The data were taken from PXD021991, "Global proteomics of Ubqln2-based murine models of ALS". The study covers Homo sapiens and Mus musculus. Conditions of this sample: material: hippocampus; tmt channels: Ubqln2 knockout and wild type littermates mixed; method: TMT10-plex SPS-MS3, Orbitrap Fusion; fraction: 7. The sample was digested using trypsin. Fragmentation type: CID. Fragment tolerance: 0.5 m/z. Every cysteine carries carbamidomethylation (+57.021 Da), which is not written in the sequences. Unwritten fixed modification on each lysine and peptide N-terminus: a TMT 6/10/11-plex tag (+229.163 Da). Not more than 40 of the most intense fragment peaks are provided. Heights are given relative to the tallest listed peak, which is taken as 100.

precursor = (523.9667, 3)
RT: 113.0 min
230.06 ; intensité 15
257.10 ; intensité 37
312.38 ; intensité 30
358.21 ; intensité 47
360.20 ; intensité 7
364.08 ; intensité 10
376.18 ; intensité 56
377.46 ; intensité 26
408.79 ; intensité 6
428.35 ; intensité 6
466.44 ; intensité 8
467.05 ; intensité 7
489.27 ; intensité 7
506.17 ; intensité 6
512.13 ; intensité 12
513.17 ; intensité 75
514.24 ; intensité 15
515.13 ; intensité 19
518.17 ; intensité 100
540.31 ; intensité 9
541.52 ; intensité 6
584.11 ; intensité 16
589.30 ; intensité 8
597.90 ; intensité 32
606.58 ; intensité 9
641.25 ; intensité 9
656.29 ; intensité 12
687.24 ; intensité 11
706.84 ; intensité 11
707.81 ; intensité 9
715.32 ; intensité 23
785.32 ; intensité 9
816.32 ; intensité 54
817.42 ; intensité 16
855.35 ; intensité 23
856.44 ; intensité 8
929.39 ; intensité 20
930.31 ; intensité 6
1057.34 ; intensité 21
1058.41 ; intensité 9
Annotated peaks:
| m/z | ion |
|---|---|
| 376.18 | y1 +K |
| 513.17 | y2 +H |
| 257.10 | y2 2+ |
| 641.25 | y3 +Q |
| 377.46 | y4 2+ +L |
| 540.31 | b2 +YF |
| 687.24 | b3 +F |
| 816.32 | b4 +E |
| 408.79 | b4 2+ |
| 929.39 | b5 +L |
| 1057.34 | b6 +Q |
| 597.90 | b7 2+ +H |
| 358.21 | y1-H2O |
| 512.13 | a2 |
| 518.17 | precursor-H2O 3+ |
| 514.24 | y2 isotope |
| 817.42 | b4 isotope |
| 930.31 | b5 isotope |
| 1058.41 | b6 isotope |
Top candidate: YFFELQHK
Confidence in the match: near certain
PTMs: only the fixed ones
Formula: C71[13C]8H114N14[15N]2O17
Monoisotopic mass: 1568.8757 Da
Error: +1.6 ppm
Intensity explained: 69%
Residues the ladder does not order: Y1-F2